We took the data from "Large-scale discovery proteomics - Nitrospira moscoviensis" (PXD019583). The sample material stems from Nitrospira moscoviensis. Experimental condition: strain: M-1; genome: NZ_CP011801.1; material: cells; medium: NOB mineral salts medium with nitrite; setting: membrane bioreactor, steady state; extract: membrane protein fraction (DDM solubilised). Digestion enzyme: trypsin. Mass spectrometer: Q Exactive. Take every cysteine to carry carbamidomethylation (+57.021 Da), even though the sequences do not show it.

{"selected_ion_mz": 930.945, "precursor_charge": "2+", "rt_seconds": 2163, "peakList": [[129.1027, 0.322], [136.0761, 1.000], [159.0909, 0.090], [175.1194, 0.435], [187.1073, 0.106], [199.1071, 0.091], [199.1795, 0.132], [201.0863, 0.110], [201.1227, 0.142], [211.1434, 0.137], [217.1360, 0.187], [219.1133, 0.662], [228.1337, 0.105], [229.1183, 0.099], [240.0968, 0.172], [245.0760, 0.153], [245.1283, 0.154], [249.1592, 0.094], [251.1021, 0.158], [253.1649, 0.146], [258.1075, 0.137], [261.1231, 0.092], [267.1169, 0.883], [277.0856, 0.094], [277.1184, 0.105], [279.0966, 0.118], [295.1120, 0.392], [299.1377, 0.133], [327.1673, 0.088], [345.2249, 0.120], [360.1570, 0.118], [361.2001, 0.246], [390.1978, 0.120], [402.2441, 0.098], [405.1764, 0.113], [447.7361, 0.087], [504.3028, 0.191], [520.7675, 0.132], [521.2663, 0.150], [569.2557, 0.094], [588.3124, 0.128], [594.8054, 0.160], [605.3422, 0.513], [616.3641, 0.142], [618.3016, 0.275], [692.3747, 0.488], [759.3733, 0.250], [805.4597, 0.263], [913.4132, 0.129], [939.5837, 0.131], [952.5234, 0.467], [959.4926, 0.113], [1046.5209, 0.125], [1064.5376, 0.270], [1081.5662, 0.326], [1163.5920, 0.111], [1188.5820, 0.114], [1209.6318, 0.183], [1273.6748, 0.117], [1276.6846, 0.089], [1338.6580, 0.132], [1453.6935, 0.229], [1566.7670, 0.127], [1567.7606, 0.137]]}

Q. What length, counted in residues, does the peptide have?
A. Its length is 15 residues.

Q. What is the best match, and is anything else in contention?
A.
- YMLDEQEFLSPYGIR | almost certain, 99%

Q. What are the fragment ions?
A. 175.1194: y1 +R; 345.2249: y3 +GI; 605.3422: y5 +PY; 692.3747: y6 +S; 805.4597: y7 +L; 952.5234: y8 +F; 1081.5662: y9 +E; 1209.6318: y10 +Q; 1338.6580: y11 +E; 1453.6935: y12 +D; 1566.7670: y13 +L; 295.1120: b2 +YM; 588.3124: y5-NH3; 1064.5376: y9-NH3; 267.1169: a2; 201.1227: int. LS; 229.1183: int. LD; 240.0968: int. EQ-H2O; 245.0760: int. DE; 258.1075: int. EQ; 261.1231: int. PY; 277.1184: int. EF; 360.1570: int. MLD; 405.1764: int. QEF; 136.0761: imm. Y; 1567.7606: y13 13C

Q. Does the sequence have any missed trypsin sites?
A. None present.

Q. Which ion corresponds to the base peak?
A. m/z 136.0761 is labelled imm. Y, which refers to the immonium ion of tyrosine.

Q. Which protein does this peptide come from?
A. Mannosylglycerate hydrolase MGH1-like glycoside hydrolase domain-containing protein (NITMOv2_0996, A0A0K2G902), residues 720 to 734.

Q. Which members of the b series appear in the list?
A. b2.